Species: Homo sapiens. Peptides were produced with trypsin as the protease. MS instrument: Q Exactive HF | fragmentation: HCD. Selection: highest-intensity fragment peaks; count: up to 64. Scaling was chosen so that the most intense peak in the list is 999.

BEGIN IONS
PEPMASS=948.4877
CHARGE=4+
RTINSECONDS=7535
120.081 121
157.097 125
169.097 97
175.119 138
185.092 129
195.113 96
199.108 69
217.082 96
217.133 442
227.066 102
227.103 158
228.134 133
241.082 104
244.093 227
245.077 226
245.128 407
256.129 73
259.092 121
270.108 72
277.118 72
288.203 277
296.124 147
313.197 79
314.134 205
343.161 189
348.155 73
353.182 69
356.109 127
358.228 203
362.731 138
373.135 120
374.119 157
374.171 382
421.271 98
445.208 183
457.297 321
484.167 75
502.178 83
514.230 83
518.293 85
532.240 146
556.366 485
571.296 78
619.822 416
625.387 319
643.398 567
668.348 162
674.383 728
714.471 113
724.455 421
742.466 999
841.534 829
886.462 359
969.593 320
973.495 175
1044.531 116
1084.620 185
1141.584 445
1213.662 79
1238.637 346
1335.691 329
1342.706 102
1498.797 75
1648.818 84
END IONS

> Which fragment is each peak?
immonium F	120.081
internal VG	157.097
internal PA	169.097
y1	175.119
internal SP	185.092
internal PP	195.113
internal PE-CO	199.108
internal ES	217.082
internal PF-CO	217.133
internal DE-H2O	227.066
internal PE	227.103
internal VQ	228.134
internal EE-H2O	241.082
internal QD	244.093
internal DE	245.077
internal PF	245.128
internal ASP	256.129
internal EE	259.092
internal PDG	270.108
internal FE	277.118
y2	288.203
internal SPE-H2O	296.124
internal SPE	314.134
internal VQD	343.161
internal FEA	348.155
internal PPAS	353.182
internal DEE-H2O	356.109
b1	358.228
internal QDE	373.135
internal DEE	374.119
internal PFE	374.171
internal PFEA	445.208
b2	457.297
internal QDEE	502.178
y4	518.293
internal PFEAS	532.240
b3	556.366
y11²⁺	571.296
y12²⁺	619.822
b4-H2O	625.387
b4	643.398
y13²⁺	668.348
y6	674.383
a5	714.471
b5-H2O	724.455
b5	742.466
b6	841.534
y8	886.462
b7	969.593
y9	973.495
y10	1044.531
b8	1084.620
y11	1141.584
b9	1213.662
y12	1238.637
y13	1335.691
b10	1342.706
b12	1498.797
y16	1648.818

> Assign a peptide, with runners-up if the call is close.
(tmt)-QVVSVVQDEEVGLPFEASPESPPPASPDGVTEIR (confident, 99%)